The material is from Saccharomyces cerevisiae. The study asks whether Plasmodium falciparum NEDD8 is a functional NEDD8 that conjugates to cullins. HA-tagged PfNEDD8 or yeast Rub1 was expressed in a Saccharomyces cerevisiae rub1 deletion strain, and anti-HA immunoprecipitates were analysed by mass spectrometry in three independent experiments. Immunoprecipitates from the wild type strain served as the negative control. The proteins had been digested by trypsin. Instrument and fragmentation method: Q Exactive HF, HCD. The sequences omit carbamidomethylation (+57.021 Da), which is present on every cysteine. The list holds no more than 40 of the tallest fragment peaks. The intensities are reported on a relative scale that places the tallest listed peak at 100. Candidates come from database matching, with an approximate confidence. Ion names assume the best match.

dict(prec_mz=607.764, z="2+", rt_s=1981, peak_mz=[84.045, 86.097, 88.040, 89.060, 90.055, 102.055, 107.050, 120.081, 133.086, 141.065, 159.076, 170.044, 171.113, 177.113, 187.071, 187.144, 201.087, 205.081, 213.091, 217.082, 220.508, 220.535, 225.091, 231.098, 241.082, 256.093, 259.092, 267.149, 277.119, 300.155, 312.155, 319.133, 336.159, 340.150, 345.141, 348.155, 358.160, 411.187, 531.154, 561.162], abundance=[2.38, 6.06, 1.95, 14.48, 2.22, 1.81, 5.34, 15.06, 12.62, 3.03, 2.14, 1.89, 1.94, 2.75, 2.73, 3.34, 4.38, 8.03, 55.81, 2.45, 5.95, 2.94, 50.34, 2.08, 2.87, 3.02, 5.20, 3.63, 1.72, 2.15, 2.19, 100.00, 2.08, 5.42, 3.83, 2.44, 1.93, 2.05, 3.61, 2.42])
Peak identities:
- 90.055: y1
- 205.081: y2
- 259.092: b2
- 358.160: b3
- 187.071: y2-H2O
- 345.141: y4-H2O
- 241.082: b2-H2O
- 340.150: b3-H2O
- 411.187: b4-H2O
- 102.055: a1
- 231.098: a2
- 84.045: immonium E-H2O
- 88.040: immonium D
- 120.081: immonium F
Proposed peptide: EEVAEFFGTDA
Estimated confidence: 70%
Other candidates: other [30%]